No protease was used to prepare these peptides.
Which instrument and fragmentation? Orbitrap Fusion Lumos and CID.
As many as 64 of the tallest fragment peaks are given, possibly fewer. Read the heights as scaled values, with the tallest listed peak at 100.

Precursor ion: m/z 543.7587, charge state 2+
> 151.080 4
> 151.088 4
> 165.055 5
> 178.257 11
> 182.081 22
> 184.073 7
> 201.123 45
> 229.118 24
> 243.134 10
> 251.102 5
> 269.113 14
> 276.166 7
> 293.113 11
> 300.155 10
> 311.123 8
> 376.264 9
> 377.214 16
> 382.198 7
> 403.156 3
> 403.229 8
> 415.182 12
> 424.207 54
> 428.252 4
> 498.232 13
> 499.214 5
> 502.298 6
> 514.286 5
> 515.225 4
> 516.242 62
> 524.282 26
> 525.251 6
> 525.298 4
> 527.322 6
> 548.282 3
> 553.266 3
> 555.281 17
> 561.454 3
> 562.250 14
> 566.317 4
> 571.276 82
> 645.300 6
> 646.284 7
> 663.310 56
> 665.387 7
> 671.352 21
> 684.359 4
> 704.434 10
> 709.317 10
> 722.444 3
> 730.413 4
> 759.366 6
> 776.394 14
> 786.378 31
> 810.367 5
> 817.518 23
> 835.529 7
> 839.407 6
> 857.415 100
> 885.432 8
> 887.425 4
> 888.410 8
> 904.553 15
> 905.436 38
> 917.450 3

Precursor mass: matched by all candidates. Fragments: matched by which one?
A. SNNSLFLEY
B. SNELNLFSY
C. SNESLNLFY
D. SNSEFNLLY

SNNSLFLEY, labeled A.

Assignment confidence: 99%
Assignments:
- 182.081: y1
- 184.073: b2-H2O
- 201.123: int SL
- 243.134: int LE
- 293.113: y2-H2O
- 311.123: y2
- 403.156: b4
- 424.207: y3
- 498.232: b5-H2O
- 499.214: b5-NH3
- 516.242: b5
- 553.266: y4-H2O
- 571.276: y4
- 645.300: b6-H2O
- 646.284: b6-NH3
- 663.310: b6
- 684.359: y5
- 759.366: b7-NH3
- 776.394: b7
- 885.432: y7
- 887.425: b8-H2O
- 888.410: b8-NH3
- 905.436: b8
Another precursor seems to contribute: DIADFFTTR (2+), giving b2 229.118, y2 276.166, b3 300.155, y3 377.214, b4 415.182, y4 524.282, b5 562.250, y5 671.352, b6 709.317, y6 786.378, b7 810.367, y7 857.415